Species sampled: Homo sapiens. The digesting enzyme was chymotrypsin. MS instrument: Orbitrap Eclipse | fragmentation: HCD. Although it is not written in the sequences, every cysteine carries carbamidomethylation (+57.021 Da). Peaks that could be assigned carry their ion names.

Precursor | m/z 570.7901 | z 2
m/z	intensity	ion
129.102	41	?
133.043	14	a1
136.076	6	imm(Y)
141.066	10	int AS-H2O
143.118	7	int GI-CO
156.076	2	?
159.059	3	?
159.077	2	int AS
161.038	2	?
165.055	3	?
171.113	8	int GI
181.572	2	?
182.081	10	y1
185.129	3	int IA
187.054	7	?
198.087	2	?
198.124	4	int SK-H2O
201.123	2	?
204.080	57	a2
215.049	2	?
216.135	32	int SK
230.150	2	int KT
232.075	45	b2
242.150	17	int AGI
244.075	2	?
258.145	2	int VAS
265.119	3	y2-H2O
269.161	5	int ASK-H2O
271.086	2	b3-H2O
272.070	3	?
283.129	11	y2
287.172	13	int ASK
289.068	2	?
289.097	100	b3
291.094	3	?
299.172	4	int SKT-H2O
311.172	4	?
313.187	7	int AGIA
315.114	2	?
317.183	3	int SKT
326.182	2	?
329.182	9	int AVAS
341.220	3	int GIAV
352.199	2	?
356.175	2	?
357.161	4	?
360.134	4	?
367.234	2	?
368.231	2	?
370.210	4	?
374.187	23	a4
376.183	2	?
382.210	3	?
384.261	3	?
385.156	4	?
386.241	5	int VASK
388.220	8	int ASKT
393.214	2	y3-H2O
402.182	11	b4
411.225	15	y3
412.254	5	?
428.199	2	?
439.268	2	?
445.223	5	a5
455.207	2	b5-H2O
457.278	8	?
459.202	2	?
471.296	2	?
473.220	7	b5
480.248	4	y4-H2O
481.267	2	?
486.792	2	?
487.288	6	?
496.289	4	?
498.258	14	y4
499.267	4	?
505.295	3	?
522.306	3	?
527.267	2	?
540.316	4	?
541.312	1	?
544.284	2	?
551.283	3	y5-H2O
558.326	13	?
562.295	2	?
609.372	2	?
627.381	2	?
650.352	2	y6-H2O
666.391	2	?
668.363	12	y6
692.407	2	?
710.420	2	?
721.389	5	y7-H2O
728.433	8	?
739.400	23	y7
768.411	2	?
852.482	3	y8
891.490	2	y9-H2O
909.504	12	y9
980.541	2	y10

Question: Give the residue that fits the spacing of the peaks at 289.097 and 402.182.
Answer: gap=113.085; residue=leucine or isoleucine (L/I); residue mass=113.084

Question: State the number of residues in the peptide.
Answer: Peptide length = 11 residues.

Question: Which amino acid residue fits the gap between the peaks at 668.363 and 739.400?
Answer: The match is alanine (A): gap 71.037, residue mass 71.037.

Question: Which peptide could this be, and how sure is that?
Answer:
* CAGIAVASKTY (confidence 99%)

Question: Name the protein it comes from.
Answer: 3-hydroxyacyl-CoA dehydrogenase type-2 (HSD17B10, Q99714), residues 91 to 101.

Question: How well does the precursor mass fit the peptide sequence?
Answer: The calculated m/z equals 570.7895; accordingly, the error equals +1.0 ppm.

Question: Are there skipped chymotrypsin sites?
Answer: No missed cleavages.